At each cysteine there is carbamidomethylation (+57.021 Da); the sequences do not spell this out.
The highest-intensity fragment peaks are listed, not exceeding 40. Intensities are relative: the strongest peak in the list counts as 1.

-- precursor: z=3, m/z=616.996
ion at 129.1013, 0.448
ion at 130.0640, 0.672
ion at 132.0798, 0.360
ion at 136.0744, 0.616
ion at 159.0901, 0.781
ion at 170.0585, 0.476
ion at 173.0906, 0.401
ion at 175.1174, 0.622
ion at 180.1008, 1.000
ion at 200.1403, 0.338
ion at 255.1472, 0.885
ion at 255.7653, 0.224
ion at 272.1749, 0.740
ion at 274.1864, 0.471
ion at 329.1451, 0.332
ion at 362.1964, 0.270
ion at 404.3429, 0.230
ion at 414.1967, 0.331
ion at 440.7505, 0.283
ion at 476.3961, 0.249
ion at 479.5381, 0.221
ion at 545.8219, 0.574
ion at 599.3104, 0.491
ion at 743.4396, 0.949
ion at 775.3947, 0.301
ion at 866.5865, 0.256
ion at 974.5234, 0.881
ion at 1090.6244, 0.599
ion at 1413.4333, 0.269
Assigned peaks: 175.1174 y1 +R, 274.1864 y2 +V, 743.4396 y7, 440.7505 y8 2+ +H, 1090.6244 y10 +PL, 545.8219 y10 2+, 775.3947 y14 2+, 272.1749 a2, 329.1451 internal AEQ, 159.0901 Imm-W
Proposed peptides:
1) WLAEQMPLHGLAVEVR (fairly high)
Modifications: none
Formula: C84H133N23O22S
Theoretical neutral mass: 1847.9716 Da
Share of listed intensity explained: 40%
Bond coverage: 6 of 15
Organism: Nitrospira moscoviensis
Precursor neutral mass: 1847.966 Da

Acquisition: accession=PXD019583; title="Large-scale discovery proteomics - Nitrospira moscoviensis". The sample analysed here came from Nitrospira moscoviensis. Conditions of this sample: run type: fraction series; strain: M-1; genome: NZ_CP011801.1; material: cells; medium: NOB mineral salts medium with nitrite; setting: membrane bioreactor, steady state; extract: soluble protein fraction, high pH reversed-phase fractionated; fraction: high pH fraction 8. Peptides were produced with trypsin as the protease. The instrument in this experiment was Q Exactive.